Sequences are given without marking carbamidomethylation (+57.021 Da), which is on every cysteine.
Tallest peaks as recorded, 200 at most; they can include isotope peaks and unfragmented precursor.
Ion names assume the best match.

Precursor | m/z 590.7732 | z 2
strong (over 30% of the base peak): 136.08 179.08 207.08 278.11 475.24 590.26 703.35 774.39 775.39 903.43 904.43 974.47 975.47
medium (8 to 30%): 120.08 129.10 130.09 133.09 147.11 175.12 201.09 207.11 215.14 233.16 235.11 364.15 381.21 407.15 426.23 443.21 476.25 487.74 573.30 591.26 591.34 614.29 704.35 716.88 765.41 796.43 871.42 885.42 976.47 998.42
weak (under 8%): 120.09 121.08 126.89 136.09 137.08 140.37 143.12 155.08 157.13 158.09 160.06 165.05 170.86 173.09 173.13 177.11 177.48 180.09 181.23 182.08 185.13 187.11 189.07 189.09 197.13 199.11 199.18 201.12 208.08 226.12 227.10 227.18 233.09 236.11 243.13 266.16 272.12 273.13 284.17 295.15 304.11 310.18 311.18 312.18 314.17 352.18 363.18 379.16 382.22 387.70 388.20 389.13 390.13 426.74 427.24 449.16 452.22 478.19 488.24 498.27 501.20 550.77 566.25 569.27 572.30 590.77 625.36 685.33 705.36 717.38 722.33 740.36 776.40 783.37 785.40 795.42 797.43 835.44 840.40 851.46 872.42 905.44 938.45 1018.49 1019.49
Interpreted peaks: y1 +R = 175.12 | y2 +H = 312.18 | y3 +Y = 475.24 | y5 +LD = 703.35 | y5 2+ = 352.18 | y6 +A = 774.39 | y6 2+ = 387.70 | y7 +E = 903.43 | y7 2+ = 452.22 | y8 +A = 974.47 | y8 2+ = 487.74 | b1 +[+43.0058]-Y = 207.08 | b2 +A = 278.11 | b3 +E = 407.15 | b4 +A = 478.19 | y1-NH3 = 158.09 | y2-NH3 = 295.15 | y7-H2O = 885.42 | y7-H2O 2+ = 443.21 | a1 = 179.08 | a3 = 379.16 | prec 2+ = 590.77 | int AL-CO = 157.13 | int AE-CO = 173.09 | int AL = 185.13 | int AE = 201.09 | int AEA = 272.12 | int EAL = 314.17 | immonium Y = 136.08 | immonium Y isotope = 137.08 | a1 isotope = 180.09 | b1 isotope = 208.08 | y6 2+ isotope = 388.20 | y3 isotope = 476.25 | y8 2+ isotope = 488.24 | y5 isotope = 704.35 | y5 2nd isotope = 705.36 | y6 isotope = 775.39 | y6 2nd isotope = 776.40 | y7 isotope = 904.43 | y7 2nd isotope = 905.44 | y8 isotope = 975.47 | y8 2nd isotope = 976.47
Best match: [+43.0058]-YAEALDYHR
Probability: 99%
Modified residues: carbamylation on the N-terminus | Elemental formula: C52H73N15O17 | Monoisotopic mass: 1179.5309 Da | Error: +0.8 ppm | Share of listed intensity explained: 62% | Backbone bonds with an ion: 7 of 8 | Protein: Cell division cycle protein 16 homolog (CDC16, Q13042) | Residues: 461-469 | Organism: Homo sapiens | Measured neutral mass: 1179.532 Da

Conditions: The sample was prepared from Homo sapiens. The digestion used trypsin. MS2 fragmentation method: HCD.